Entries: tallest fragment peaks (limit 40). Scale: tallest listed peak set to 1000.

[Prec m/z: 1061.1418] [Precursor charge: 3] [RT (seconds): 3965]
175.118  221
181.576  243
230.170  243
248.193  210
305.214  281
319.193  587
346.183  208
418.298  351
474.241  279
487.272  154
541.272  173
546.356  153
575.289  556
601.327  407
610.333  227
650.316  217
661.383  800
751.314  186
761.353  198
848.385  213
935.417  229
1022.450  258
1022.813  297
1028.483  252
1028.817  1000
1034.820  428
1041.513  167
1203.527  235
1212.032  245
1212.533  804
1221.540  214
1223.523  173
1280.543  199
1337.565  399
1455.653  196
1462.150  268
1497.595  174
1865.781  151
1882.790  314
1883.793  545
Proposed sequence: [TMTpro]-LQDSRS[Phospho]LDGLSGAC[Carbamidomethyl]GGGGSSSSGETGAGGGR
Certainty: 75%
Alternatives: [TMTpro]-LQDS[Phospho]RSLDGLSGAC[Carbamidomethyl]GGGGSSSSGETGAGGGR 25%
Species: Mus musculus
Assigned peaks for the first candidate:
mz,ion
175.118,y1
305.214,cleaved tag
346.183,y4
418.298,b1
474.241,y6
487.272,b6-H3PO4++
546.356,b2
575.289,y7
601.327,b8-H3PO4++
650.316,b8++
661.383,b3
761.353,y9
848.385,y10
935.417,y11
1022.450,y12
1028.483,precursor-H3PO4+++
1212.032,y28-H3PO4++
1223.523,y15
1280.543,y16
1337.565,y17
1497.595,y18
1865.781,y23-NH3
1882.790,y23
1883.793,y23 isotope

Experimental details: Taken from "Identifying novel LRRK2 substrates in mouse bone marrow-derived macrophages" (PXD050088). The sample analysed here came from Mus musculus. Experimental condition: material: bone marrow-derived macrophages. Proteolysis was carried out with trypsin. Data were collected with HCD fragmentation on Orbitrap Eclipse.